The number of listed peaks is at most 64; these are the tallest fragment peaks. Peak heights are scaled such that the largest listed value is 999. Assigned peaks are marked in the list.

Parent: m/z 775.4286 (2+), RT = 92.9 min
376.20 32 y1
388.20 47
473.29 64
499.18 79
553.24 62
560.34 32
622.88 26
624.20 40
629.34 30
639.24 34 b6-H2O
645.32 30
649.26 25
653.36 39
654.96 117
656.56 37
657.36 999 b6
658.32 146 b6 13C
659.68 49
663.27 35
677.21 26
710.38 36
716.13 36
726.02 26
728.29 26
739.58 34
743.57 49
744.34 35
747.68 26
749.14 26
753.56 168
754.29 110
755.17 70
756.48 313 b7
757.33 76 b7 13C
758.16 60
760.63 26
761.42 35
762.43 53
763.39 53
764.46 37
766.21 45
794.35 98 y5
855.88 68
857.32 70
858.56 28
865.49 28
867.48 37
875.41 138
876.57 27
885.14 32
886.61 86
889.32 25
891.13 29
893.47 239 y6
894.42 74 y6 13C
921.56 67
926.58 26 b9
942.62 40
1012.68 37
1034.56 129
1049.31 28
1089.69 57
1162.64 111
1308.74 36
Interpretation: (+42.01)-MISAPDVVAFTK(+229.16)
P(correct): 90%
Close rivals: none close
Modifications: acetylation on the N-terminus and a TMT 6/10/11-plex tag on K12
Bond coverage: 4 of 11
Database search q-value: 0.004
Source protein: Guanine nucleotide exchange protein SMCR8 (SMCR8, Q8TEV9)
Species: Homo sapiens
Precursor neutral mass: 1548.843 Da
Stretches of unproven order: M1-D6, V8-A9, F10-T11

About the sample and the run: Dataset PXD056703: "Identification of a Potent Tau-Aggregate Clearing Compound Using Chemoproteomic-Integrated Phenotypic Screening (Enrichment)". Taxonomy: Homo sapiens. Sample conditions: strain: SH-SY5Y; material: cell lysate; extract: streptavidin enrichment of probe-labelled proteins. enzyme=trypsin. Instrument: Orbitrap Fusion Lumos; fragmentation: CID. Fragment tolerance: 0.5 m/z.